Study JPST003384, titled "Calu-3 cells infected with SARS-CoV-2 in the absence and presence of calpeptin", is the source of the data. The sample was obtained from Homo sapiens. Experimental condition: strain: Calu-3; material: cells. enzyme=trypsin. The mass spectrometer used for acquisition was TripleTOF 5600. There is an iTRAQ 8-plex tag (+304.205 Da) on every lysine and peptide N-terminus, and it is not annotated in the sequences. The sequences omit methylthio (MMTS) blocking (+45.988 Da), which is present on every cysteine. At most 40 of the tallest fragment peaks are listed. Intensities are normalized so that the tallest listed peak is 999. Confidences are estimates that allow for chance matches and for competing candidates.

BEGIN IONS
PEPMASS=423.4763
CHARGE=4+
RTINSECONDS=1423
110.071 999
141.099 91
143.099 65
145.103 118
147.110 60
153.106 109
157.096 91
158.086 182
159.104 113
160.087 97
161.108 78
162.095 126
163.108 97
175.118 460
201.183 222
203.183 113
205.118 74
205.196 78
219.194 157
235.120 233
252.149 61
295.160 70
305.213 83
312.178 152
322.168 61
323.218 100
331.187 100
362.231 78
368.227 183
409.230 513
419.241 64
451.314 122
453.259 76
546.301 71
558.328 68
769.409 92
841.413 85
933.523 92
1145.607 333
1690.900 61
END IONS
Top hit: GGRPGGFPDHPHR, almost certain, 99%
Modified residues: only the fixed ones
Share of listed intensity explained: 51%
Cleavages seen: 6 of 12
Precursor neutral mass: 1689.876 Da
What each peak is: 110.07 imm H; 409.23 y3; 175.12 y1; 1145.61 b9; 235.12 int HP; 312.18 y2; 933.52 b7; 305.21 intact tag; 362.23 b1; 205.12 y3++; 558.33 b3-NH3